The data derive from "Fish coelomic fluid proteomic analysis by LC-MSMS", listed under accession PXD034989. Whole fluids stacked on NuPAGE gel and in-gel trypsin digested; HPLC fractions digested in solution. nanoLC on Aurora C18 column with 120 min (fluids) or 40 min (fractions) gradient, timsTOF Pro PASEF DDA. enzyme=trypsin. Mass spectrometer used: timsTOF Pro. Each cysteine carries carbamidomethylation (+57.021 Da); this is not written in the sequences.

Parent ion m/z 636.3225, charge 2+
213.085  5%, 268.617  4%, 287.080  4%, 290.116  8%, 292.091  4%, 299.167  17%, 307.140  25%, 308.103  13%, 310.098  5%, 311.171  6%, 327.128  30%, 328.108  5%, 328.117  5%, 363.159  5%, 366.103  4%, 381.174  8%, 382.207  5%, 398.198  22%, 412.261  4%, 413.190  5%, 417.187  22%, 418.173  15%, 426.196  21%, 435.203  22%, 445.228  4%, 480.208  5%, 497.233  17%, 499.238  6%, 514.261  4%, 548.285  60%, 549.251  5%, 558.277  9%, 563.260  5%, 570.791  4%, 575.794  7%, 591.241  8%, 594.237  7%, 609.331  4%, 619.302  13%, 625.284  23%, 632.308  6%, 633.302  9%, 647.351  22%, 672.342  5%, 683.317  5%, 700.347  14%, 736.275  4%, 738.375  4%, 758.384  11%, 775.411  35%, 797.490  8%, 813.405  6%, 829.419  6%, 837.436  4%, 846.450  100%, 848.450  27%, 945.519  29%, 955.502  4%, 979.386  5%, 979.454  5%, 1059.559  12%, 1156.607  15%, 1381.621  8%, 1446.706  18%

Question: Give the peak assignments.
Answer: 307.140 = y2; 435.203 = y3; 548.285 = y4; 647.351 = y5; 775.411 = y6; 846.450 = y7; 945.519 = y8; 1059.559 = y9; 1156.607 = y10; 213.085 = b2; 327.128 = b3; 426.196 = b4; 497.233 = b5; 625.284 = b6; 837.436 = b8; 290.116 = y2-NH3; 417.187 = y3-H2O; 418.173 = y3-NH3; 758.384 = y6-NH3; 829.419 = y7-NH3; 310.098 = b3-NH3; 480.208 = b5-NH3; 398.198 = a4; 299.167 = VAQ internal; 311.171 = PNV internal; 382.207 = PNVA internal; 609.331 = PNVAQV internal

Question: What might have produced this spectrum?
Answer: DPNVAQVIQCK 99%